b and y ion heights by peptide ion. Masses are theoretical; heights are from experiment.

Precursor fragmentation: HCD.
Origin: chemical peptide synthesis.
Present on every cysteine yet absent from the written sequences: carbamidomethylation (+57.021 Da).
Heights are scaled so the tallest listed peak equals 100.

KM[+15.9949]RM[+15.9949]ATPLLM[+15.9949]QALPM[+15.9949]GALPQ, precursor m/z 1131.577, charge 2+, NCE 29
147.076   9 "y1", 244.129   100 "y2", 357.213   16 "y3", 432.239   1 "b3", 650.311   3 "b5",
710.859   8 "b12^2", 729.360   76 "y7", 751.359   12 "b6", 767.401   18 "b13^2", 815.927   3 "b14^2",
842.444   6 "y8", 917.956   3 "b16^2", 953.474   25 "b17^2", 961.496   6 "b8", 1010.017   55 "b18^2",
1041.540   2 "y10", 1058.543   10 "b19^2", 1074.580   9 "b9", 1188.575   2 "y11", 1221.615   5 "b10",
1349.674   3 "b11", 1420.711   6 "b12", 1511.796   4 "y14", 1533.795   43 "b13", 1777.883   3 "b15"

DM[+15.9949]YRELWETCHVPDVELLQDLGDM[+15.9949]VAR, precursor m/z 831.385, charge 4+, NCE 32
175.119   29 "y1", 246.156   11 "y2", 345.224   7 "y3", 389.200   8 "y7^2", 492.260   17 "y4",
510.743   8 "y9^2", 567.285   5 "y10^2", 607.287   17 "y5", 664.308   84 "y6", 769.314   21 "b11^2",
777.392   39 "y7", 818.848   41 "b12^2", 892.419   56 "y8", 924.888   28 "b14^2", 966.469   8 "y24^3",
974.422   21 "b15^2", 1020.478   37 "y9", 1038.943   100 "b16^2", 1095.485   49 "b17^2", 1133.562   15 "y10",
1152.027   16 "b18^2", 1636.688   13 "b12"

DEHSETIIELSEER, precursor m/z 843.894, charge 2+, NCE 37
175.119   100 "y1", 245.077   5 "b2", 304.162   41 "y2", 382.136   71 "b3", 469.168   22 "b4",
520.236   12 "y4", 598.210   10 "b5", 633.320   36 "y5", 699.258   13 "b6", 721.860   6 "y12^2",
762.363   36 "y6", 875.447   57 "y7", 988.531   31 "y8", 1089.579   44 "y9", 1218.621   33 "y10",
1305.653   53 "y11"

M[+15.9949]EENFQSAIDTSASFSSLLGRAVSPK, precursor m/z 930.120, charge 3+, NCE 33
147.113   24 "y1", 244.166   100 "y2", 277.085   99 "b2", 331.198   81 "y3", 406.128   74 "b3",
501.303   12 "y5", 520.171   35 "b4", 667.239   31 "b5", 714.426   50 "y7", 804.441   34 "y16^2",
827.510   31 "y8", 861.955   34 "y17^2", 918.497   20 "y18^2", 940.594   22 "y9", 954.015   15 "y19^2",
997.531   39 "y20^2", 1027.626   27 "y10", 1061.561   30 "y21^2", 1114.658   53 "y11", 1256.638   10 "y24^2",
1261.726   27 "y12", 1348.758   39 "y13", 1506.828   24 "y15", 1607.875   14 "y16", 1722.902   12 "y17"